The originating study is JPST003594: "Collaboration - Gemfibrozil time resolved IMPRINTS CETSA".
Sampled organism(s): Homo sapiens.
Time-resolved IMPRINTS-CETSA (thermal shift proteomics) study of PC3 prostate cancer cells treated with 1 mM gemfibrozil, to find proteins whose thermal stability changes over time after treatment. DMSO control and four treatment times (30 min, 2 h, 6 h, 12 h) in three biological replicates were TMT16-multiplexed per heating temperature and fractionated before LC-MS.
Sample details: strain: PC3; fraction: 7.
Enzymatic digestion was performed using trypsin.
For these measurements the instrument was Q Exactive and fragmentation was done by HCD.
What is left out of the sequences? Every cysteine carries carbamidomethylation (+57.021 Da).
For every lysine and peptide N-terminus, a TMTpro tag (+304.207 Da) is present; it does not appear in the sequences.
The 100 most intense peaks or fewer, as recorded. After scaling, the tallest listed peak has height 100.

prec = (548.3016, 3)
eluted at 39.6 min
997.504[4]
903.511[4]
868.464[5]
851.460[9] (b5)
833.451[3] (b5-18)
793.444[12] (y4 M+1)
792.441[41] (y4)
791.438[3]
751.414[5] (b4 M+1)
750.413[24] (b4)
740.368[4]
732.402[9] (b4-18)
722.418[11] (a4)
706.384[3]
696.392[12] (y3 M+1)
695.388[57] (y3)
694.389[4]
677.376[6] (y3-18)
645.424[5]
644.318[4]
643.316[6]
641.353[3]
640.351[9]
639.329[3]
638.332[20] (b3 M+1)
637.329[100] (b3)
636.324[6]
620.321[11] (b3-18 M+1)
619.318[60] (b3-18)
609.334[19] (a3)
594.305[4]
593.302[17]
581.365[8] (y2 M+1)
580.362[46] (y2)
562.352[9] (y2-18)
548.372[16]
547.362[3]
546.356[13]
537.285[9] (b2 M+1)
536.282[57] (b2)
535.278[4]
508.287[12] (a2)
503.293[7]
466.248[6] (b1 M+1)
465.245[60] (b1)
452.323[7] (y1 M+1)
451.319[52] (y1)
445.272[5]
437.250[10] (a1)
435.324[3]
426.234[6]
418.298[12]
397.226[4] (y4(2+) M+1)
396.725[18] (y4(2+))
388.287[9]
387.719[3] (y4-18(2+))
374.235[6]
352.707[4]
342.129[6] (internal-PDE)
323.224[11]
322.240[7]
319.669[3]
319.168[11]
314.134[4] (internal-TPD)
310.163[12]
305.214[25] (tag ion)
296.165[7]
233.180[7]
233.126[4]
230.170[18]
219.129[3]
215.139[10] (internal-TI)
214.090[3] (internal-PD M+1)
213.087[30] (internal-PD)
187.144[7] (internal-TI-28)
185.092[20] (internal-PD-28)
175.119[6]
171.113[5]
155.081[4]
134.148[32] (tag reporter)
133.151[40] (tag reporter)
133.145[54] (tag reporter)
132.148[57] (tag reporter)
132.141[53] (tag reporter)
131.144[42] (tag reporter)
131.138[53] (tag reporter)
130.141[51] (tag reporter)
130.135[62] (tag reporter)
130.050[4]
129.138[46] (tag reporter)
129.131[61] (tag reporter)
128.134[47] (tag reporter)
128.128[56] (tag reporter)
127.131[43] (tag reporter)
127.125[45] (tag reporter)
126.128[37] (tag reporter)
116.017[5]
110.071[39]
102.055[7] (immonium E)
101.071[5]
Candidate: CATITPDEK
Confidence: 99%
PTMs: only the fixed ones | Chemical formula: C58[13C]14H121N13[15N]4O23S | Share of listed intensity explained: 83% | Cleavages seen: 8 of 8 | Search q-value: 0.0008 | Source protein: Isocitrate dehydrogenase [NADP] cytoplasmic (IDH1, O75874) | Location: 73-81 | Order not fixed by the main ion series: none
Likely interfering peptide: LQVEEVHQLSR, 3+, precursor 547.98. Ions: 175.119 -> y1, 503.293 -> y4, 546.356 -> b2, 640.351 -> y5, 645.424 -> b3, 868.464 -> y7, 903.511 -> b5, 997.504 -> y8